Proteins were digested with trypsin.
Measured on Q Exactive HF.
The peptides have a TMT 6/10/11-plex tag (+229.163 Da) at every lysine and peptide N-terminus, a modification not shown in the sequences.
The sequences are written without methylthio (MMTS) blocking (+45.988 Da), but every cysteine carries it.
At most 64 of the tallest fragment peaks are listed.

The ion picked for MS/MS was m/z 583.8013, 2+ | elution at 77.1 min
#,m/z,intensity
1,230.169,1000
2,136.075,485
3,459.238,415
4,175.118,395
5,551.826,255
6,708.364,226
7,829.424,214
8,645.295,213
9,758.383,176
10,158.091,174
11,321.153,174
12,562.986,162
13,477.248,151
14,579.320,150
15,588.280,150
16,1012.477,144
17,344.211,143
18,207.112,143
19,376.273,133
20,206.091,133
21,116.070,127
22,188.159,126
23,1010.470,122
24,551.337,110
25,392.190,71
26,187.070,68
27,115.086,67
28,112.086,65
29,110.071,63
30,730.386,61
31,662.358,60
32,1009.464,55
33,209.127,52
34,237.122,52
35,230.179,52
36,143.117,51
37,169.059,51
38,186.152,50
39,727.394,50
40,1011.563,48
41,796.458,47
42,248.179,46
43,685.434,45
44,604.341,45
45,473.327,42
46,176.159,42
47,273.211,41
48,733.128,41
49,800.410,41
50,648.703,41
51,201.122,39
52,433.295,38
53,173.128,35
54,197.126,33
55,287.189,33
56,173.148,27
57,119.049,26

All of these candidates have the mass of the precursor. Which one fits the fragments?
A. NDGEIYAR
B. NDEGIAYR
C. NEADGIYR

B - NDEGIAYR. Matched b and y ions: 6 for A, 9 for B and 3 for C.

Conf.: very high
Marked peaks: 175.118 [y1], 579.320 [y5], 708.364 [y6], 344.211 [b1], 459.238 [b2], 588.280 [b3], 645.295 [b4], 758.383 [b5], 829.424 [b6], 158.091 [y1-NH3], 321.153 [y2-NH3], 392.190 [y3-NH3], 730.386 [a5], 169.059 [int. EG-H2O], 187.070 [int. EG], 112.086 [imm. R-NH3], 136.075 [imm. Y], 230.169 [whole tag]